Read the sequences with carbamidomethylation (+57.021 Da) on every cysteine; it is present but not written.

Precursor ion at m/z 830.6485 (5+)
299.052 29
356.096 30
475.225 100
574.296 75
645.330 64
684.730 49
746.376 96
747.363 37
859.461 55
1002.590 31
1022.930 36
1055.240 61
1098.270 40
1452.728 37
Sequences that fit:
1. TFTLLGFKEDFQMDVFKILAAILHLGNVQITAVGNER (low)
Neutral mass: 4148.206 Da
Peak annotations:
  475.225 y4
  574.296 y5
  645.330 y6
  746.376 y7
  859.461 y8

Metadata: Taxonomy: Homo sapiens. Experimental condition: strain: HEK293T; material: cells; genotype: overexpression of GFP-USF2; treatment: GFP-Trap pull-down (bait GFP-USF2); extract: GFP-Trap eluate. Protease used: trypsin. The instrument in this experiment was Orbitrap Exploris 240; ions were fragmented by HCD.